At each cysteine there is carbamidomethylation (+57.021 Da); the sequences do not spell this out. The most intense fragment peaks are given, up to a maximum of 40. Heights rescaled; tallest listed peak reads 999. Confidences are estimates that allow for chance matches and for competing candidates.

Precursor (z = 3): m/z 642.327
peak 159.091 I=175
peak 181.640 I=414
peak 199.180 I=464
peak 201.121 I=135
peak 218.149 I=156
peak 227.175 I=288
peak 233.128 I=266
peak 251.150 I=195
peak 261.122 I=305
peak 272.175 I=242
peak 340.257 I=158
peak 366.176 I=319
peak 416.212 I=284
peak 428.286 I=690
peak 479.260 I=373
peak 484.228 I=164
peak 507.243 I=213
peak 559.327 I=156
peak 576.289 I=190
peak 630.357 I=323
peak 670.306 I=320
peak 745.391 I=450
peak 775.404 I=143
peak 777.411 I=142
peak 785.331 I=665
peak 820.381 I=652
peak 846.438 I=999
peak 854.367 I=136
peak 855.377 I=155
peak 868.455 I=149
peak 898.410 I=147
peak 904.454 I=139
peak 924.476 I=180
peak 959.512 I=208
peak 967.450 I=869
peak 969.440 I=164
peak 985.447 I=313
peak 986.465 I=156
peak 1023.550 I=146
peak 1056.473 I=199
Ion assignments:
218.149 y2
507.243 y5
670.306 y6
785.331 y7
898.410 y8
985.447 y9
1056.473 y10
227.175 b2
340.257 b3
201.121 y2-17
967.450 y9-18
484.228 y9-18^2
199.180 a2
Candidate sequences:
  IILLDEATASIDYSSDAK | 0.99
Modifications: none; Molecular formula: C84H137N19O32; Calculated mass: 1923.9677 Da; Explained intensity: 35%; Bond coverage: 9 of 17; Protein's organism: Saccharomyces cerevisiae; Stretches of unproven order: L4-T8, S14-D16, A17-K18

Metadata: Sample origin: Saccharomyces cerevisiae. Vacuole isolation from stationary-phase cells; digestion with the Preomics iST kit; label-free DDA on an Orbitrap Eclipse with FAIMS (-45/-65 V); Proteome Discoverer search against UniProt yeast, 1% FDR. Sample conditions: strain: BY4741; material: isolated vacuoles; genotype: vps35 deletion; time: stationary phase. Digestion of the proteins employed trypsin. Instrument: Orbitrap Eclipse, HCD.